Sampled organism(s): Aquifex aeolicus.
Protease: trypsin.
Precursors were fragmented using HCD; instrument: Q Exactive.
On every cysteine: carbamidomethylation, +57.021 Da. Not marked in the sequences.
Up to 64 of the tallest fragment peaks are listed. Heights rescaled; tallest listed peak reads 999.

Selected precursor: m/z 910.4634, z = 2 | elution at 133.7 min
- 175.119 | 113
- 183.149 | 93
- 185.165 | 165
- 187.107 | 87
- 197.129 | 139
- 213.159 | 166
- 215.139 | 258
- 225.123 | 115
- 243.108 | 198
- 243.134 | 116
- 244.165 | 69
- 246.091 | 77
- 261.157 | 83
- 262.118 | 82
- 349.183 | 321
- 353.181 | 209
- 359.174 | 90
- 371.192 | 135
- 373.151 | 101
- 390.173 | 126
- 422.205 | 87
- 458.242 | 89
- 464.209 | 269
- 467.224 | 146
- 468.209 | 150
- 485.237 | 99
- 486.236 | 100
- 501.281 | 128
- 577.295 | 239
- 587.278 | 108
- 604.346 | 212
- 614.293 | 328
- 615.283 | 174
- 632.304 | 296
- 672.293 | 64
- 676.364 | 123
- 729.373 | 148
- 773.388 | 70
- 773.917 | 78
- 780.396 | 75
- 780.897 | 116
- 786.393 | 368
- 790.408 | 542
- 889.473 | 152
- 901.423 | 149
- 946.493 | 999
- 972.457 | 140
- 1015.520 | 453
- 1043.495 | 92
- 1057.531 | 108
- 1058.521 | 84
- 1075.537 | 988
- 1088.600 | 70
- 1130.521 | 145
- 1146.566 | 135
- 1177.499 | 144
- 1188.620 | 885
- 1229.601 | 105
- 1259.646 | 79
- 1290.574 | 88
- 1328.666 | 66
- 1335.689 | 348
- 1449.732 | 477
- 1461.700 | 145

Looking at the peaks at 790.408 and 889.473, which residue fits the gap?
Taking the difference yields 99.065, in agreement with valine (V), residue mass 99.068.

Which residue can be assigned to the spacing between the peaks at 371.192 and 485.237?
Gap of 114.045 observed, consistent with residue mass 114.043 for asparagine (N).

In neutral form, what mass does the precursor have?
It is 1818.912 Da, since (m/z − 1.00728) × 2 gives that value.

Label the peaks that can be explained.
[(175.119, "y1 +R"), (349.183, "y3 +SS"), (464.209, "y4 +D"), (577.295, "y5 +I"), (676.364, "y6 +V"), (790.408, "y7 +N"), (889.473, "y8 +V"), (946.493, "y9 +G"), (1075.537, "y10 +E"), (1188.620, "y11 +L"), (1335.689, "y12 +F"), (1449.732, "y13 +N"), (243.134, "b2 +EI"), (371.192, "b3 +Q"), (485.237, "b4 +N"), (632.304, "b5 +F"), (1057.531, "y10-H2O"), (1058.521, "y10-NH3"), (780.396, "y14-H2O++"), (225.123, "b2-H2O"), (353.181, "b3-H2O"), (467.224, "b4-H2O"), (468.209, "b4-NH3"), (614.293, "b5-H2O"), (615.283, "b5-NH3"), (215.139, "a2"), (185.165, "VI-CO internal"), (213.159, "VI internal"), (243.108, "QN internal"), (261.157, "FL internal"), (262.118, "NF internal"), (780.897, "y14-H2O++ 13C")]

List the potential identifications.
EIQNFLEGVNVIDSSR
Assignment confidence: 99%

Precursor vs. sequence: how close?
+0.6 ppm, based on a calculated m/z of 910.4629.